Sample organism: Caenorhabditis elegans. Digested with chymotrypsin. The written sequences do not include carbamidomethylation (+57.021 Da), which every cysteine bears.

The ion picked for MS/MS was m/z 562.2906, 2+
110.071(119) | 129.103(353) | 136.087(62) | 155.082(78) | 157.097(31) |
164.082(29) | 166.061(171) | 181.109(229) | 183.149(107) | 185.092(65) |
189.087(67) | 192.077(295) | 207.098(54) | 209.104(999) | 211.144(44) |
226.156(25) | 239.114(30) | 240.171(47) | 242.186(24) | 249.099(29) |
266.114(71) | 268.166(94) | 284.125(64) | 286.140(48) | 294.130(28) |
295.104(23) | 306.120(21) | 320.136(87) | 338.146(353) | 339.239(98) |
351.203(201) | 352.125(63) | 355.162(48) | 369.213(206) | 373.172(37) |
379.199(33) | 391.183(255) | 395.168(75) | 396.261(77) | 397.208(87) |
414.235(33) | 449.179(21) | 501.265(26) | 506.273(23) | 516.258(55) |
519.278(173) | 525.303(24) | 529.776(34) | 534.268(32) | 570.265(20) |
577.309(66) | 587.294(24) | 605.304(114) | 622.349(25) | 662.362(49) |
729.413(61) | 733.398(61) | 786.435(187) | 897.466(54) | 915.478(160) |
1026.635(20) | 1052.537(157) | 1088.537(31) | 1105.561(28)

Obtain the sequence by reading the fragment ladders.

Charge 2+ and m/z 562.2906 put the neutral mass of the precursor at 1122.567 Da.

The y ladder begins at 19.018 (water plus a proton) and is read from the C-terminus:
y2 207.098: +188.080 = a gap consistent with G + M, or S + T
y3 294.130: +87.032 = S
y4 391.183: +97.053 = P
y5 519.278: +128.095 = K
y7 729.413: +210.135 = a gap consistent with L/I + P
y8 786.435: +57.022 = G
y9 915.478: +129.043 = E
y10 1052.537: +137.059 = H
From the final y ion to the whole peptide (MH+): 71.04 = A

Starting from a proton (1.007), the b series reads from the N-terminus:
b2 209.104: +208.097 = a gap consistent with A + H
b3 338.146: +129.042 = E
b4 395.168: +57.022 = G
b6 605.304: +210.136 = a gap consistent with L/I + P
b7 733.398: +128.094 = K

The steps fix AHEG[210.136]KPS[188.080], where a mass stands for residues that they leave open.

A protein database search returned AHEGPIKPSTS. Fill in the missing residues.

Gap 210.136 -> PI (210.137)
Gap 188.080 -> TS (188.080)
The peptide's calculated mass is 1122.567 Da.

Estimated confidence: 99%
Identified fragments:
110.071	imm. H
155.082	GP internal
157.097	PS-28 internal
181.109	a2
183.149	PI-28 internal
185.092	PS internal
189.087	y2-18
207.098	y2
209.104	b2
211.144	PI internal
226.156	KP internal
242.186	IK internal
266.114	EGP-18 internal
268.166	GPI internal
284.125	EGP internal
286.140	PST internal
294.130	y3
320.136	b3-18
338.146	b3
339.239	PIK internal
373.172	y4-18
391.183	y4
395.168	b4
396.261	GPIK internal
397.208	EGPI internal
414.235	KPST internal
501.265	y5-18
519.278	y5
577.309	a6
587.294	b6-18
605.304	b6
729.413	y7
733.398	b7
786.435	y8
897.466	y9-18
915.478	y9
1052.537	y10